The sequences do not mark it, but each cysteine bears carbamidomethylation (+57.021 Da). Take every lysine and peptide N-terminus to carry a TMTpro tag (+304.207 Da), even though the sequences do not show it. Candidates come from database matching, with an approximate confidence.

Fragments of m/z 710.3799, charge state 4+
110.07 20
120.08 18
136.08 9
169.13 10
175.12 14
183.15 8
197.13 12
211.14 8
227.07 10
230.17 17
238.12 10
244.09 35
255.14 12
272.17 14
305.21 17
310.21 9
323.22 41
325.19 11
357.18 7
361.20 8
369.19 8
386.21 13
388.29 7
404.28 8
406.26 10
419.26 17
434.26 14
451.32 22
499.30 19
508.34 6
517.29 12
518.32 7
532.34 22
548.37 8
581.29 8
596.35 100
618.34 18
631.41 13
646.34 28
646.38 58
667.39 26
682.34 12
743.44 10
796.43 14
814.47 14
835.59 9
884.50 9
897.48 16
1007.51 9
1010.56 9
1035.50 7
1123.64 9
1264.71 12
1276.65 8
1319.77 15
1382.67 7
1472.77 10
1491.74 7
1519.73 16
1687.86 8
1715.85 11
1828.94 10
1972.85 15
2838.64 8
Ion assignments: 175.12 = y1 +R | 272.17 = y2 +P | 386.21 = y3 +N | 499.30 = y4 +L | 596.35 = y5 +P | 667.39 = y6 +A | 796.43 = y7 +E | 897.48 = y8 +T | 1010.56 = y9 +L | 1123.64 = y10 +L | 1319.77 = y12 +PV | 1382.67 = b9 | 1519.73 = b10 +H | 1715.85 = b12 +PV | 1828.94 = b13 +L | 255.14 = y2-NH3 | 369.19 = y3-NH3 | 1491.74 = a10 | 1687.86 = a12 | 310.21 = int(PVL) | 325.19 = int(PLN) | 110.07 = imm(H) | 120.08 = imm(F) | 305.21 = tag ion
Shortlist:
* DQLQTFSEEHPVLLTEAPLNPR	99%
Formula: C120[13C]7H201N31[15N]2O40 | Calculated mass: 2837.4884 Da | Mass error: +0.7 ppm | Bonds covered: 12 of 21 | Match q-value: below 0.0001 | Observed mass: 2837.490 Da | Order taken from the database: D1-E9, P11-V12

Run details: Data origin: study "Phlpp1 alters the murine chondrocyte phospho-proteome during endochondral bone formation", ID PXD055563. Organism: Mus musculus. Experimental condition: material: chondrocytes; extract: total protein (unenriched); fraction: 09. Proteins were subjected to digestion with trypsin. Acquired on Orbitrap Fusion Lumos.